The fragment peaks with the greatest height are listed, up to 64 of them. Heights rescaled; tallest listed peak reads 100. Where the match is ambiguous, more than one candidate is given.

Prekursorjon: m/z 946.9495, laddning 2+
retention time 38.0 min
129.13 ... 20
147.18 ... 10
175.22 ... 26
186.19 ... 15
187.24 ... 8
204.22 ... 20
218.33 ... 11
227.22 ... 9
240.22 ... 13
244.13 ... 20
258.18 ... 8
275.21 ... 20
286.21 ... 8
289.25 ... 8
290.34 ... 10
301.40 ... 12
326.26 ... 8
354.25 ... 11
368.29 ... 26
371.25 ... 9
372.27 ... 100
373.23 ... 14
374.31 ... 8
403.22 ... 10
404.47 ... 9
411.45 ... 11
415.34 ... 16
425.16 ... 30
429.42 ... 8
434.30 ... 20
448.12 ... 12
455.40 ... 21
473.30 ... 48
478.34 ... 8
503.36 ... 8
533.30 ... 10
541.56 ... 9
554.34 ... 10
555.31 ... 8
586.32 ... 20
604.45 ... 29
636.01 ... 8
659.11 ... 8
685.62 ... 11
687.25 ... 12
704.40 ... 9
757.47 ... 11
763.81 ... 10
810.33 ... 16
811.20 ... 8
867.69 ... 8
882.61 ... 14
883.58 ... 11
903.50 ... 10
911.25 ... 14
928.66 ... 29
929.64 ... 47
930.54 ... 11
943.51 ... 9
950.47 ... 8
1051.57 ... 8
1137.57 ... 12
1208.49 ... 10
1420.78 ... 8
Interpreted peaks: 147.18 (y(1) +K); 204.22 (y(2) +G); 275.21 (y(3) +A); 372.27 (y(4) +P); 473.30 (y(5) +T); 586.32 (y(6) +I); 685.62 (y(7) +V); 950.47 (y(10) +GHA); 1051.57 (y(11) +T); 240.22 (b(2) +(pyro)-QQ); 368.29 (b(3) +Q); 425.16 (b(4) +G); 554.34 (b(5) +E); 943.51 (b(8) +C(cam)QT); 1137.57 (b(10) +GH); 1208.49 (b(11) +A); 1420.78 (b(13) +VI); 129.13 (y(1)-18); 186.19 (y(2)-18); 258.18 (y(3)-17); 354.25 (y(4)-18); 455.40 (y(5)-18); 373.23 (y(4) 13C)
Likeliest peptide: (pyro)-QQQGEC(cam)QTGHAVITPAGK - 99%
PTMs: cyclisation to pyroglutamate on the N-terminus and carbamidomethylation on C6; Mass error: -0.1 ppm; Backbone bonds with an ion: 14 of 17; Neutral mass: 1891.884 Da; Residues the ladder does not order: Q1-Q2, C6-Q7, G9-H10

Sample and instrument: Sample conditions: organism: Salmonella enterica serovar Typhimurium; material: cells; medium: M9CA medium with glucose. Protein digestion was performed with trypsin. The spectra were recorded on Orbitrap Fusion Lumos. Low-resolution MS/MS; allow 0.5 m/z on fragment masses.